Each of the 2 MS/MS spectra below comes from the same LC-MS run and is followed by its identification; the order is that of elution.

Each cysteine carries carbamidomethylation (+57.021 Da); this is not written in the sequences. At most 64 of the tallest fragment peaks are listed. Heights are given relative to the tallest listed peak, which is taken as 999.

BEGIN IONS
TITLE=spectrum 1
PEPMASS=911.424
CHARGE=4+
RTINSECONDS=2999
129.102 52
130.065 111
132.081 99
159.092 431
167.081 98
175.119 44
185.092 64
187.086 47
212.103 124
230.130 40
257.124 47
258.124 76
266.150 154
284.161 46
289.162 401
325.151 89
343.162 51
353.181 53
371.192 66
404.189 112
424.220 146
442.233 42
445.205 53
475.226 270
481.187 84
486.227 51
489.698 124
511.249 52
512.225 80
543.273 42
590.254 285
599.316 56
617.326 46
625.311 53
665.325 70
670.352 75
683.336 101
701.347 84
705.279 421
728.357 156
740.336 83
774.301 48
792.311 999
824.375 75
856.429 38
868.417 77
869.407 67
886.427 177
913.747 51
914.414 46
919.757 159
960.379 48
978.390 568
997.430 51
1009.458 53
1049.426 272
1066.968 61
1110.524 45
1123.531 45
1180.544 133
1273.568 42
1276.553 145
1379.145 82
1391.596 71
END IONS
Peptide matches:
1. ASPSVSTAGQPNWNLDEQLKQN[Deamidated]GGLAWSDDADGGR	95%
Protein's organism: Homo sapiens | Residues whose order the peaks leave open: A1-S4, S6-A8, G9-Q10, P11-N12, E17-L19, K20-Q21, G23-L25
Fragment assignments: 159.092 = Imm-W | 167.081 = internal SP-H2O | 175.119 = y(1) | 185.092 = internal SP | 212.103 = internal PN | 230.130 = internal AW-CO | 257.124 = internal AGQ | 258.124 = internal AW | 266.150 = internal PSV-H2O | 284.161 = internal PSV | 289.162 = y(3) | 325.151 = b(4)-H2O | 343.162 = b(4) | 353.181 = internal EQL-H2O | 371.192 = internal EQL | 404.189 = y(4) | 424.220 = b(5)-H2O | 442.233 = b(5) | 475.226 = y(5) | 481.187 = y(9)-NH3²⁺ | 489.698 = y(9)²⁺ | 511.249 = b(6)-H2O | 512.225 = internal PNWN | 543.273 = internal PSVSTA | 590.254 = y(6) | 625.311 = internal PNWNL | 683.336 = b(8)-H2O | 701.347 = b(8) | 705.279 = y(7) | 740.336 = internal PNWNLD | 774.301 = y(8)-H2O | 792.311 = y(8) | 824.375 = y(16)²⁺ | 868.417 = b(10)-H2O | 869.407 = b(10)-NH3 | 886.427 = b(10) | 919.757 = y(25)³⁺ | 960.379 = y(9)-H2O | 978.390 = y(9) | 1009.458 = y(19)²⁺ | 1049.426 = y(10) | 1066.968 = y(20)²⁺ | 1123.531 = y(21)²⁺ | 1180.544 = y(22)²⁺ | 1273.568 = y(23)²⁺ | 1276.553 = y(13) | 1379.145 = y(25)²⁺ | 1391.596 = y(14)

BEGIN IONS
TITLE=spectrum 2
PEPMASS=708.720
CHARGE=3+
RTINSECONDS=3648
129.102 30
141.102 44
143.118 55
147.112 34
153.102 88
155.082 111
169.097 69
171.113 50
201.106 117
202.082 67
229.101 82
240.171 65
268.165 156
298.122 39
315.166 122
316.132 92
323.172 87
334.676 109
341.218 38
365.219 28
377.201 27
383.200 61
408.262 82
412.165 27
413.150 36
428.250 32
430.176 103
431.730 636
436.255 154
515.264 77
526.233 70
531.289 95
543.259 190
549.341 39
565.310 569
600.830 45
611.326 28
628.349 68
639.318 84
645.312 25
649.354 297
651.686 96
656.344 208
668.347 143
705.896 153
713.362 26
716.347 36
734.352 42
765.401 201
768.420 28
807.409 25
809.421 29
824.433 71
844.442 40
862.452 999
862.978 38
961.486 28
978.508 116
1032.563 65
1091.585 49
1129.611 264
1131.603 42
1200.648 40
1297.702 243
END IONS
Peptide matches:
1. VAPMSNLLPAPGLPPHGQQAK with an M+1 precursor	90%
Protein's organism: Homo sapiens | Residues whose order the peaks leave open: V1-A2, S5-L7, G12-L13, G17-A20
Fragment assignments: 129.102 = y(1)-H2O | 141.102 = internal AP-CO | 143.118 = a(2) | 147.112 = y(1) | 153.102 = b(2)-H2O | 155.082 = internal PG | 169.097 = internal AP | 171.113 = b(2) | 201.106 = internal PM-CO | 202.082 = internal SN | 229.101 = internal PM | 240.171 = a(3) | 268.165 = b(3) | 298.122 = internal PMS-H2O | 315.166 = internal SNL | 316.132 = internal PMS | 323.172 = internal PAPG | 334.676 = y(6)²⁺ | 341.218 = internal NLL | 365.219 = internal PGLP | 383.200 = y(7)²⁺ | 428.250 = internal SNLL | 430.176 = internal PMSN | 431.730 = y(8)²⁺ | 436.255 = internal PAPGL | 531.289 = y(5) | 543.259 = internal PMSNL | 565.310 = y(11)²⁺ | 600.830 = y(12)²⁺ | 645.312 = internal PPHGQQ | 649.354 = y(13)²⁺ | 651.686 = y(19)³⁺ | 656.344 = internal PMSNLL | 668.347 = y(6) | 705.896 = y(14)²⁺ | 713.362 = b(7) | 765.401 = y(7) | 809.421 = b(8)-NH3 | 862.452 = y(8) | 862.978 = y(17)²⁺ | 1032.563 = y(10) | 1091.585 = b(11) | 1129.611 = y(11) | 1200.648 = y(12) | 1297.702 = y(13)

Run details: Sample origin: Homo sapiens. Peptides were generated by digestion with trypsin. Tandem mass spectra were obtained by HCD.